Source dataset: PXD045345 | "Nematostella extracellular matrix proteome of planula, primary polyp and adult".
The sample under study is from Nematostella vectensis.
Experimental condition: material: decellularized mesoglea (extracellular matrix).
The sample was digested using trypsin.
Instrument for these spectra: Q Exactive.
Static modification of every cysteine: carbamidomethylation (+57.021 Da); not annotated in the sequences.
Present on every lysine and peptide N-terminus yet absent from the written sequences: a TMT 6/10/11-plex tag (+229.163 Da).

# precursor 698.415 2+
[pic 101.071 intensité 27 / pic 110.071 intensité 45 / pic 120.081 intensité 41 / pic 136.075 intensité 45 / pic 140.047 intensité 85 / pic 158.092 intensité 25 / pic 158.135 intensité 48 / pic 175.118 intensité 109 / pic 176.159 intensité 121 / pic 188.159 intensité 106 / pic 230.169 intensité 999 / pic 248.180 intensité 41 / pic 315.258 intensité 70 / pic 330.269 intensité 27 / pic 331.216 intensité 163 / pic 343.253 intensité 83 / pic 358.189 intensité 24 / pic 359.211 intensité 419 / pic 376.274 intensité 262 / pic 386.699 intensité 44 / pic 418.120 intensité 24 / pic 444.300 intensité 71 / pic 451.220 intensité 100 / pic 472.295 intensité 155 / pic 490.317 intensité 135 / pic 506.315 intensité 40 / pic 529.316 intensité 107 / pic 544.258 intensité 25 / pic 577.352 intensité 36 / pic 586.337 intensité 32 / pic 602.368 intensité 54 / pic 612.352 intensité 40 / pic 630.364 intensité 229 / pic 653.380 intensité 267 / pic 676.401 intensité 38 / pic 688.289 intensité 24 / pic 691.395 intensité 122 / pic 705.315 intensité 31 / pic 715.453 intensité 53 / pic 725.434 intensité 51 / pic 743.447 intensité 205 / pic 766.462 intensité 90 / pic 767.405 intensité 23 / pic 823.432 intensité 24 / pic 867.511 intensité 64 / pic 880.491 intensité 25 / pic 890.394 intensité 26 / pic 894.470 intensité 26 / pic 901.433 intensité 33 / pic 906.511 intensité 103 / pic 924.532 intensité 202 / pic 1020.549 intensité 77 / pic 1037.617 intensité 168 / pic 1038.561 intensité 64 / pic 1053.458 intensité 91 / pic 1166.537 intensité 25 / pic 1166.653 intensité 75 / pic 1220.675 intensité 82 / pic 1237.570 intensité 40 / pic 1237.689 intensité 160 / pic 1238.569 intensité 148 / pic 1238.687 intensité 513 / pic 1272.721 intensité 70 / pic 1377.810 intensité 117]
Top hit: ELGTIYNK
Posterior probability: 0.99
Formula: C58[13C]8H108N12[15N]2O18; Calculated monoisotopic mass: 1394.8175 Da; Matched intensity: 58%; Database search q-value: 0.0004; Source protein: Uncharacterized protein (NEMVEDRAFT_v1g178345, A7RIF4); Position in protein: 125-132; Species: Nematostella vectensis; Order not fixed by the main ion series: none
What each peak is: 230.169 tag ion; 359.211 b1; 653.380 y3; 376.274 y1; 630.364 b4; 743.447 b5; 924.532 y6; 1037.617 y7; 331.216 a1; 472.295 b2; 490.317 y2; 529.316 b3; 906.511 b6; 766.462 y4; 1020.549 b7; 444.300 a2; 867.511 y5; 602.368 a4; 715.453 a5; 725.434 b5-H2O; 136.075 immonium Y; 612.352 b4-H2O